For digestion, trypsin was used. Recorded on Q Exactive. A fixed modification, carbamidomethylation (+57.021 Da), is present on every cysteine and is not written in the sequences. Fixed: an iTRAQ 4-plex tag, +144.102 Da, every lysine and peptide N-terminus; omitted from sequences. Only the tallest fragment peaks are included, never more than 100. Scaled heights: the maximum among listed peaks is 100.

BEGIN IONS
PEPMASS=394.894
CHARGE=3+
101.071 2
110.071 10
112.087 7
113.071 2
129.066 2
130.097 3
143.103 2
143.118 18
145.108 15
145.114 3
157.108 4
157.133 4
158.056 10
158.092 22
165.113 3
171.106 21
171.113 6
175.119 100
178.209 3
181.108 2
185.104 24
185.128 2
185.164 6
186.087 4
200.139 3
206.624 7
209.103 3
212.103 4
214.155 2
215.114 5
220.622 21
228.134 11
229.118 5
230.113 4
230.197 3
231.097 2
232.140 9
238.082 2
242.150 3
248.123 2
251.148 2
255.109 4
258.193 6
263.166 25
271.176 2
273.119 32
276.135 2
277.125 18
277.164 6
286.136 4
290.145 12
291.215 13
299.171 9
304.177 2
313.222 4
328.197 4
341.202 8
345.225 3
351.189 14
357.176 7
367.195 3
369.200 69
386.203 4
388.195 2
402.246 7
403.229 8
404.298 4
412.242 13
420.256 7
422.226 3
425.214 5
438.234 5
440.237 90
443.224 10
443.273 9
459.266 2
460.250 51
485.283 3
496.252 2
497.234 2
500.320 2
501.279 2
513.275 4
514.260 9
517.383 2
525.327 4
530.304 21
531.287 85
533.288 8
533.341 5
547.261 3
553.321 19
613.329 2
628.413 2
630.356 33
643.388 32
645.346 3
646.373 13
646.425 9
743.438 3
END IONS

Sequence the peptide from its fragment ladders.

Converting the precursor at m/z 394.894 (3+) to neutral mass gives 1181.660 Da.

y ladder, starting at 19.018 for water plus a proton, read from the C-terminus:
y1 175.119: +156.101 = R
y2 290.145: +115.026 = D
y3 403.229: +113.084 = L/I
y4 460.250: +57.021 = G
y5 531.287: +71.037 = A
y6 630.356: +99.069 = V
y7 743.438: +113.082 = L/I
Gap between the last y ion and the whole peptide (MH+): 439.23 = a gap, left open

Starting from a proton (1.007), the b series reads from the N-terminus:
b1 232.140: +231.133 = S with the terminal +144.10
b2 369.200: +137.060 = H
b3 440.237: +71.037 = A
b4 553.321: +113.084 = L/I

Result: SHALVAGIDR, 1181.664 Da (calculated). Telling L from I takes more than these masses.

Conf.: 0.99
Matched peaks: 175.12: y1 | 440.24: b3 | 531.29: y5 | 369.20: b2 | 460.25: y4 | 630.36: y6 | 273.12: y2-NH3 | 185.10: b2 2+ | 158.09: y1-NH3 | 220.62: b3 2+ | 553.32: b4 | 143.12: int(VA-CO) | 145.11: intact tag | 351.19: b2-H2O | 412.24: a3 | 290.15: y2 | 228.13: int(VAG) | 110.07: H immonium | 443.22: y4-NH3 | 232.14: b1 | 514.26: y5-NH3 | 403.23: y3 | 341.20: a2 | 112.09: R-NH3 immonium | 357.18: int(AGID) | 277.16: b4 2+ | 171.11: int(VA) | 229.12: int(ID) | 525.33: a4 | 513.28: y5-H2O | 386.20: y3-NH3 | 157.13: int(AL-CO) | 157.11: y1-H2O | 242.15: int(AGI) | 743.44: y7 | 209.10: int(HA) | 422.23: b3-H2O | 613.33: y6-NH3 | 129.07: int(AG) | 185.13: int(AL) | 101.07: int(AG-CO) | 181.11: int(HA-CO)